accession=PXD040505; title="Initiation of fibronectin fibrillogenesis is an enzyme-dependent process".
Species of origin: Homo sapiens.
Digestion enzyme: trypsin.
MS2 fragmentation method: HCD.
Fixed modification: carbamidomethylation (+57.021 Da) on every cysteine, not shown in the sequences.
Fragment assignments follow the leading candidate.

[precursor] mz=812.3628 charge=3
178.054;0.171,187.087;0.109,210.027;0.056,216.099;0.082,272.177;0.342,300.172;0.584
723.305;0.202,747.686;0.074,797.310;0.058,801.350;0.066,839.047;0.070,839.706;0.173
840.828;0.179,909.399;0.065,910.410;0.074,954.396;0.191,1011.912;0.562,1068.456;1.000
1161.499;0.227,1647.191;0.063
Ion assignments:
- y6+, 723.305
- y8+ +SV, 909.399
- y14++, 797.310
- y15++ +S, 840.828
- y17++ +NL, 954.396
- y18++ +D, 1011.912
- y19++ +L, 1068.456
- y20++ +W, 1161.499
- b2+ +IW, 300.172
- a2+, 272.177
- QS internal, 216.099
- y8+ 13C, 910.410
Best candidate: IWLDNLSCSGTEQSVTECASR with a sodium ion in place of a proton (+21.982 Da); the site is not settled (prob. 40%)